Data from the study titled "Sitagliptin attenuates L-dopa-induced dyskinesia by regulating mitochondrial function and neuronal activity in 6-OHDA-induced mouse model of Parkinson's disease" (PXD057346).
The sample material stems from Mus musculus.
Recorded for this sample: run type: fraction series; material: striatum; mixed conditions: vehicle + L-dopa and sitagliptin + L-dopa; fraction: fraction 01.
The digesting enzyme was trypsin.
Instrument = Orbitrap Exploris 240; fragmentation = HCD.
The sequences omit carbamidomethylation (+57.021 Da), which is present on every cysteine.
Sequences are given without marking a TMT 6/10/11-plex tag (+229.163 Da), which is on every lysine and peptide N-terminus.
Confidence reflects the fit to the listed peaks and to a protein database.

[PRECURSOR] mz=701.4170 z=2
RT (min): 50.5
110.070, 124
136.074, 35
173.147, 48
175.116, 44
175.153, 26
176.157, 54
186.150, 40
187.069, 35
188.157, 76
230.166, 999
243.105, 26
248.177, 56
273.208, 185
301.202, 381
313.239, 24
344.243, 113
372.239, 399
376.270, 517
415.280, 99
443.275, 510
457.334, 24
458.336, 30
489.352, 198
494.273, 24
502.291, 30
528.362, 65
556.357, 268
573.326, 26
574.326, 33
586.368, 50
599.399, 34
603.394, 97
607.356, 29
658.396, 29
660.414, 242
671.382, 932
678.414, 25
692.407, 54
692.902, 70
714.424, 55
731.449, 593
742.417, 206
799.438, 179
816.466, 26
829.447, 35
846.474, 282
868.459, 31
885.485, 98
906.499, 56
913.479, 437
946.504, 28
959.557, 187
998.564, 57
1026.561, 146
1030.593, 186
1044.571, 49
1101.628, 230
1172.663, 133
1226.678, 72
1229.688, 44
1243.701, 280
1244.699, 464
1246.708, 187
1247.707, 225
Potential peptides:
1) AAALDAGNIK: secure
Elemental formula: C56[13C]8H110N14[15N]2O18
Theoretical neutral mass: 1400.8393 Da
Intensity explained: 77%
Cleavages seen: 9 of 9
Taxon: Mus musculus
Measured neutral mass: 1400.819 Da
Residues whose order the peaks leave open: none
Annotated peaks: 376.270 is y1, 489.352 is y2, 603.394 is y3, 660.414 is y4, 731.449 is y5, 846.474 is y6, 959.557 is y7, 1030.593 is y8, 1101.628 is y9, 301.202 is b1, 372.239 is b2, 443.275 is b3, 556.357 is b4, 671.382 is b5, 742.417 is b6, 799.438 is b7, 913.479 is b8, 1026.561 is b9, 586.368 is y3-NH3, 714.424 is y5-NH3, 829.447 is y6-NH3, 273.208 is a1, 344.243 is a2, 415.280 is a3, 528.362 is a4, 885.485 is a8, 998.564 is a9, 692.407 is p-H2O++, 692.902 is p-NH3++, 187.069 is int. DA, 243.105 is int. AGN, 230.166 is tag ion